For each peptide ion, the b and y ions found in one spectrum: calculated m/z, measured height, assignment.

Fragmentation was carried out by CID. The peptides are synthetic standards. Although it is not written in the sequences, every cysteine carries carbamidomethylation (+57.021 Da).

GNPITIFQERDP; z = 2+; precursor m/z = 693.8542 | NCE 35
peak 231.098 3 = y2
peak 269.124 2 = b3
peak 382.208 5 = b4
peak 387.199 7 = y3
peak 396.188 2 = y6^2+
peak 483.256 6 = b5
peak 503.254 2 = y8^2+
peak 516.241 10 = y4
peak 596.340 12 = b6
peak 608.322 81 = y10^2+
peak 636.323 65 = b11^2+
peak 644.300 15 = y5
peak 665.344 100 = y11^2+
peak 743.409 4 = b7
peak 791.368 27 = y6
peak 871.467 5 = b8
peak 904.452 10 = y7
peak 1000.510 4 = b9
peak 1005.500 24 = y8
peak 1118.584 2 = y9
peak 1156.611 16 = b10
peak 1215.637 2 = y10
peak 1271.638 18 = b11

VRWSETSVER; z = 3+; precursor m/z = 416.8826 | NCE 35
peak 175.119 15 = y1
peak 202.119 8 = y3^2+
peak 221.632 1 = b3^2+
peak 245.635 26 = y4^2+
peak 256.177 13 = b2
peak 265.148 8 = b4^2+
peak 296.158 66 = y5^2+
peak 304.162 67 = y2
peak 329.669 59 = b5^2+
peak 360.680 2 = y6^2+
peak 380.193 100 = b6^2+
peak 403.230 82 = y3
peak 423.709 23 = b7^2+
peak 442.256 7 = b3
peak 473.243 23 = b8^2+
peak 490.262 87 = y4
peak 497.235 5 = y8^2+
peak 529.288 19 = b4
peak 537.764 3 = b9^2+
peak 575.286 2 = y9^2+
peak 591.310 44 = y5
peak 658.331 41 = b5
peak 720.352 1 = y6
peak 759.378 12 = b6
peak 846.410 4 = b7
peak 945.479 1 = b8

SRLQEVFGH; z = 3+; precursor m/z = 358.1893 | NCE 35
peak 122.574 1 = b2^2+
peak 156.077 100 = y1
peak 179.116 1 = b3^2+
peak 180.587 8 = y3^2+
peak 213.098 36 = y2
peak 230.121 32 = y4^2+
peak 243.145 47 = b4^2+
peak 244.140 30 = b2
peak 294.642 6 = y5^2+
peak 307.666 66 = b5^2+
peak 357.201 1 = b6^2+
peak 357.224 1 = b3
peak 358.672 2 = y6^2+
peak 360.167 13 = y3
peak 415.214 26 = y7^2+
peak 430.735 23 = b7^2+
peak 459.235 80 = y4
peak 459.246 80 = b8^2+
peak 485.283 30 = b4
peak 493.264 2 = y8^2+
peak 588.278 38 = y5
peak 614.326 59 = b5
peak 713.394 3 = b6
peak 716.336 1 = y6

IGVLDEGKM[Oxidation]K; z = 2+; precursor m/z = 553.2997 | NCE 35
peak 171.113 6 = b2
peak 270.181 31 = b3
peak 294.148 11 = y2
peak 304.657 2 = y5^2+
peak 362.171 3 = y6^2+
peak 383.265 6 = b4
peak 406.729 1 = b8^2+
peak 418.713 36 = y7^2+
peak 422.243 3 = y3
peak 468.247 55 = y8^2+
peak 479.265 22 = y4
peak 480.247 10 = b9^2+
peak 496.758 100 = y9^2+
peak 498.292 22 = b5
peak 608.307 40 = y5
peak 627.335 4 = b6
peak 684.356 2 = b7
peak 723.334 75 = y6
peak 812.451 13 = b8
peak 836.418 65 = y7
peak 935.487 8 = y8
peak 959.487 8 = b9
peak 992.508 11 = y9

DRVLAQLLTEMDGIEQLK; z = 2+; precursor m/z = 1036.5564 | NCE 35
peak 371.204 7 = b3
peak 388.255 2 = y3
peak 484.288 3 = b4
peak 517.298 7 = y4
peak 555.325 5 = b5
peak 570.325 2 = b10^2+
peak 582.284 2 = y10^2+
peak 630.382 2 = y5
peak 683.383 11 = b6
peak 687.404 51 = y6
peak 693.358 1 = b12^2+
peak 695.368 2 = y12^2+
peak 721.869 5 = b13^2+
peak 759.398 2 = y13^2+
peak 778.411 4 = b14^2+
peak 796.468 16 = b7
peak 802.430 9 = y7
peak 842.932 4 = b15^2+
peak 851.458 1 = y15^2+
peak 900.992 13 = y16^2+
peak 906.962 6 = b16^2+
peak 909.552 29 = b8
peak 933.471 15 = y8
peak 963.504 14 = b17^2+
peak 979.043 100 = y17^2+
peak 1010.599 15 = b9
peak 1062.514 8 = y9
peak 1139.642 23 = b10
peak 1163.561 14 = y10
peak 1270.682 18 = b11
peak 1276.645 11 = y11
peak 1385.709 71 = b12
peak 1389.729 5 = y12
peak 1442.731 8 = b13
peak 1517.788 3 = y13
peak 1555.815 15 = b14
peak 1588.825 3 = y14
peak 1684.857 18 = b15
peak 1701.909 2 = y15
peak 1800.978 2 = y16
peak 1812.916 8 = b16
peak 1926.000 5 = b17

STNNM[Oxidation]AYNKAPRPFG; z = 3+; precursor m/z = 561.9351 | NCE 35
peak 189.087 5 = b2
peak 223.108 1 = y2
peak 287.161 2 = y5^2+
peak 303.130 1 = b3
peak 320.160 2 = y3
peak 322.679 2 = y6^2+
peak 386.727 3 = y7^2+
peak 417.173 1 = b4
peak 443.748 6 = y8^2+
peak 476.262 4 = y4
peak 520.727 5 = b9^2+
peak 525.280 10 = y9^2+
peak 556.245 18 = b10^2+
peak 573.314 45 = y5
peak 604.772 3 = b11^2+
peak 634.316 7 = y11^2+
peak 635.245 3 = b6
peak 644.352 8 = y6
peak 682.822 3 = b12^2+
peak 691.338 22 = y12^2+
peak 731.349 2 = b13^2+
peak 748.359 100 = y13^2+
peak 772.446 1 = y7
peak 798.309 2 = b7
peak 798.883 2 = y14^2+
peak 804.883 8 = b14^2+
peak 886.489 1 = y8
peak 912.352 2 = b8
peak 1040.447 1 = b9
peak 1049.553 1 = y9
peak 1111.484 1 = b10
peak 1120.590 1 = y10
peak 1208.536 1 = b11

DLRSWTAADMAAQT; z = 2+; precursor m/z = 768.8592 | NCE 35
peak 229.118 1 = b2
peak 248.124 5 = y2
peak 319.161 4 = y3
peak 385.219 7 = b3
peak 390.198 5 = y4
peak 451.230 1 = b8^2+
peak 472.251 2 = b4
peak 508.743 2 = b9^2+
peak 521.239 5 = y5
peak 574.264 9 = b10^2+
peak 609.782 40 = b11^2+
peak 636.266 30 = y6
peak 645.301 57 = b12^2+
peak 658.331 15 = b5
peak 707.303 9 = y7
peak 709.330 100 = b13^2+
peak 711.346 5 = y13^2+
peak 778.340 2 = y8
peak 830.416 18 = b7
peak 879.388 9 = y9
peak 901.453 39 = b8
peak 1016.480 19 = b9
peak 1065.467 1 = y10
peak 1147.520 29 = b10
peak 1152.499 6 = y11
peak 1218.557 38 = b11
peak 1289.594 41 = b12
peak 1308.600 1 = y12
peak 1417.653 1 = b13

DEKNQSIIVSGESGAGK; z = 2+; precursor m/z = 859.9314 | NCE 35
peak 275.171 2 = y3
peak 332.193 6 = y4
peak 373.172 12 = b3
peak 396.198 4 = y9^2+
peak 419.225 12 = y5
peak 452.740 5 = y10^2+
peak 487.215 14 = b4
peak 509.282 3 = y11^2+
peak 514.275 8 = b9^2+
peak 548.267 13 = y6
peak 586.301 3 = b11^2+
peak 605.289 20 = y7
peak 615.273 16 = b5
peak 692.321 100 = y8
peak 694.339 5 = b13^2+
peak 702.305 8 = b6
peak 737.897 44 = y15^2+
peak 758.368 11 = b15^2+
peak 786.879 5 = b16^2+
peak 791.389 85 = y9
peak 802.418 55 = y16^2+
peak 815.389 40 = b7
peak 904.473 93 = y10
peak 928.473 20 = b8
peak 1017.557 25 = y11
peak 1027.542 26 = b9
peak 1104.589 56 = y12
peak 1114.574 12 = b10
peak 1171.595 2 = b11
peak 1232.648 29 = y13
peak 1300.638 8 = b12
peak 1346.691 37 = y14
peak 1387.670 3 = b13
peak 1444.691 2 = b14
peak 1515.729 3 = b15
peak 1572.750 5 = b16

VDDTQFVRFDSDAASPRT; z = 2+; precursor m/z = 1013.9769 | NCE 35
peak 330.130 1 = b3
peak 373.219 2 = y3
peak 431.177 1 = b4
peak 460.209 2 = y9^2+
peak 460.251 2 = y4
peak 531.289 2 = y5
peak 559.236 1 = b5
peak 602.326 60 = y6
peak 612.288 1 = b10^2+
peak 661.328 1 = y12^2+
peak 706.304 1 = b6
peak 713.318 1 = b12^2+
peak 717.353 2 = y7
peak 734.863 1 = y13^2+
peak 784.355 1 = b14^2+
peak 798.892 10 = y14^2+
peak 804.385 39 = y8
peak 805.373 8 = b7
peak 827.871 3 = b15^2+
peak 849.416 67 = y15^2+
peak 876.397 2 = b16^2+
peak 906.929 100 = y16^2+
peak 919.412 4 = y9
peak 954.448 13 = b17^2+
peak 961.474 4 = b8
peak 964.443 2 = y17^2+
peak 1066.480 6 = y10
peak 1108.542 2 = b9
peak 1222.581 1 = y11
peak 1223.569 39 = b10
peak 1310.601 1 = b11
peak 1321.650 1 = y12
peak 1425.628 55 = b12
peak 1468.718 1 = y13
peak 1496.665 1 = b13
peak 1567.702 3 = b14
peak 1596.776 1 = y14
peak 1654.734 5 = b15
peak 1751.787 1 = b16

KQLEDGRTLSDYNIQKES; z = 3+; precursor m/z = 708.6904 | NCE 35
peak 235.092 1 = y2
peak 246.127 1 = y4^2+
peak 250.147 1 = b4^2+
peak 257.161 2 = b2
peak 336.172 1 = b6^2+
peak 359.690 1 = y6^2+
peak 363.187 7 = y3
peak 370.245 2 = b3
peak 414.222 1 = b7^2+
peak 441.222 1 = y7^2+
peak 491.246 3 = y4
peak 498.735 1 = y8^2+
peak 499.287 2 = b4
peak 521.288 3 = b9^2+
peak 542.251 1 = y9^2+
peak 564.804 2 = b10^2+
peak 604.330 3 = y5
peak 614.314 25 = b5
peak 622.318 35 = b11^2+
peak 649.317 1 = y11^2+
peak 671.336 1 = b6
peak 718.373 1 = y6
peak 727.368 1 = y12^2+
peak 755.878 60 = y13^2+
peak 760.871 19 = b13^2+
peak 813.392 9 = y14^2+
peak 817.413 42 = b14^2+
peak 827.437 1 = b7
peak 877.913 12 = y15^2+
peak 881.436 100 = y7
peak 881.442 100 = b15^2+
peak 928.485 5 = b8
peak 934.455 51 = y16^2+
peak 945.489 39 = b16^2+
peak 996.463 1 = y8
peak 998.485 63 = y17^2+
peak 1010.011 1 = b17^2+
peak 1041.569 2 = b9
peak 1083.495 2 = y9
peak 1128.601 1 = b10
peak 1196.579 1 = y10
peak 1243.628 2 = b11
peak 1297.627 1 = y11
peak 1406.691 1 = b12
peak 1453.728 1 = y12
peak 1510.750 1 = y13
peak 1520.734 1 = b13
peak 1633.818 1 = b14
peak 1761.877 1 = b15

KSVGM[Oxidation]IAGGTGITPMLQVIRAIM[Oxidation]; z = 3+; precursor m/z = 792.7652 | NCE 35
peak 260.133 11 = b5^2+
peak 279.137 23 = y2
peak 310.183 4 = y5^2+
peak 315.203 2 = b3
peak 350.174 12 = y3
peak 352.194 2 = b7^2+
peak 372.224 3 = b4
peak 409.215 4 = b9^2+
peak 480.289 5 = y8^2+
peak 488.250 11 = b11^2+
peak 506.276 46 = y4
peak 519.260 12 = b5
peak 544.792 16 = b12^2+
peak 545.809 8 = y9^2+
peak 594.336 50 = y10^2+
peak 595.316 32 = b13^2+
peak 619.360 46 = y5
peak 632.344 7 = b6
peak 644.859 32 = y11^2+
peak 703.381 42 = b7
peak 709.363 23 = b15^2+
peak 718.428 91 = y6
peak 765.905 100 = b16^2+
peak 808.947 6 = y15^2+
peak 817.424 3 = b9
peak 829.934 15 = b17^2+
peak 837.458 9 = y16^2+
peak 846.487 24 = y7
peak 879.468 51 = b18^2+
peak 918.471 12 = b10
peak 929.518 13 = y18^2+
peak 936.010 22 = b19^2+
peak 959.571 9 = y8
peak 975.493 9 = b11
peak 1003.036 25 = y19^2+
peak 1014.061 89 = b20^2+
peak 1031.547 10 = y20^2+
peak 1088.577 16 = b12
peak 1090.611 13 = y9
peak 1124.597 12 = y22^2+
peak 1187.664 22 = y10
peak 1189.625 34 = b13
peak 1286.677 2 = b14
peak 1288.712 7 = y11
peak 1401.796 3 = y12
peak 1417.718 3 = b15
peak 1458.817 1 = y13
peak 1530.802 1 = b16
peak 1658.860 1 = b17

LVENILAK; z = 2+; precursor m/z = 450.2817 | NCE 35
peak 147.113 1 = y1
peak 213.160 22 = b2
peak 218.150 4 = y2
peak 331.234 2 = y3
peak 342.202 2 = b3
peak 344.205 1 = y6^2+
peak 393.740 1 = y7^2+
peak 444.318 1 = y4
peak 456.245 1 = b4
peak 558.361 6 = y5
peak 569.329 1 = b5
peak 682.413 4 = b6
peak 687.404 100 = y6
peak 753.451 2 = b7
peak 786.472 8 = y7

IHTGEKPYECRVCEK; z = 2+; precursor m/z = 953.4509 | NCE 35
peak 352.198 6 = b3
peak 409.219 1 = b4
peak 436.186 5 = y3
peak 528.261 1 = b9^2+
peak 535.254 5 = y4
peak 538.262 18 = b5
peak 608.277 1 = b10^2+
peak 620.776 5 = y9^2+
peak 666.357 21 = b6
peak 686.327 1 = b11^2+
peak 691.356 4 = y5
peak 735.862 1 = b12^2+
peak 749.345 1 = y11^2+
peak 763.410 1 = b7
peak 777.856 8 = y12^2+
peak 815.877 7 = b13^2+
peak 828.379 76 = y13^2+
peak 851.386 30 = y6
peak 896.909 26 = y14^2+
peak 926.473 11 = b8
peak 980.429 5 = y7
peak 1055.516 19 = b9
peak 1143.492 3 = y8
peak 1215.546 3 = b10
peak 1240.545 100 = y9
peak 1368.640 25 = y10
peak 1371.647 4 = b11
peak 1470.716 5 = b12
peak 1497.682 3 = y11
peak 1554.704 11 = y12
peak 1655.752 12 = y13
peak 1759.789 1 = b14

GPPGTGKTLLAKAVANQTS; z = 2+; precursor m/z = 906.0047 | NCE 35
peak 252.134 1 = b3
peak 309.156 3 = b4
peak 335.156 5 = y3
peak 405.229 2 = b9^2+
peak 410.203 7 = b5
peak 445.241 1 = y9^2+
peak 449.199 11 = y4
peak 467.225 10 = b6
peak 497.290 3 = b11^2+
peak 520.236 10 = y5
peak 558.325 2 = y11^2+
peak 561.338 1 = b12^2+
peak 595.320 25 = b7
peak 619.305 10 = y6
peak 646.390 13 = b14^2+
peak 681.909 7 = b15^2+
peak 690.342 15 = y7
peak 696.367 14 = b8
peak 701.407 5 = y14^2+
peak 738.930 27 = b16^2+
peak 751.930 6 = y15^2+
peak 780.441 7 = y16^2+
peak 802.960 78 = b17^2+
peak 809.452 37 = b9
peak 818.437 48 = y8
peak 828.968 44 = y17^2+
peak 853.483 67 = b18^2+
peak 877.494 22 = y18^2+
peak 889.474 29 = y9
peak 922.536 60 = b10
peak 993.573 80 = b11
peak 1002.558 27 = y10
peak 1115.642 19 = y11
peak 1121.668 55 = b12
peak 1192.705 40 = b13
peak 1216.690 32 = y12
peak 1291.773 100 = b14
peak 1344.785 9 = y13
peak 1362.810 51 = b15
peak 1401.806 14 = y14
peak 1476.853 13 = b16
peak 1502.854 4 = y15
peak 1559.875 21 = y16
peak 1604.912 1 = b17
peak 1656.928 24 = y17